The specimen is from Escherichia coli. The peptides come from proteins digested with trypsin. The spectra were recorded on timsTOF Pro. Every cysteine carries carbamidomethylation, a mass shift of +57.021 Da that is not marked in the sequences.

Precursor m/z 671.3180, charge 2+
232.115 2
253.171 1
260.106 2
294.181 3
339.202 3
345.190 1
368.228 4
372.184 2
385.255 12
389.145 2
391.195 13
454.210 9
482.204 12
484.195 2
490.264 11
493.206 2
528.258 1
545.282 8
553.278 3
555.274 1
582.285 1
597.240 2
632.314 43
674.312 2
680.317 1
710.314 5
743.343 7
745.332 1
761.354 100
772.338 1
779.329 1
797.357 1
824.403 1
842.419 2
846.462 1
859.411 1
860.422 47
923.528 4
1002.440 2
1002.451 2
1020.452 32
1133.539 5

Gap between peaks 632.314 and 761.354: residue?
With a residue mass of 129.043, glutamate (E) matches the gap of 129.040.

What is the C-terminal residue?
Arginine, symbol R.

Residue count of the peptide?
It contains 11 residues.

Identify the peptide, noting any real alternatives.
{"[-17.0265]-QPICVESCPLR": "confident, 99%"}

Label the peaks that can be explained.
mz,ion
260.11,int CV
294.18,a3
368.23,y3-17
385.26,y3
389.15,int CVE
454.21,a4
482.20,b4
528.26,y4-17
545.28,y4
632.31,y5
710.31,b6
743.34,y6-18
761.35,y6
779.33,b7-18
842.42,y7-18
860.42,y7
1002.45,y8-18
1020.45,y8
1133.54,y9

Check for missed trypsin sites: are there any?
Zero.

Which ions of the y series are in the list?
y3, y4, y5, y6, y7, y8 and y9.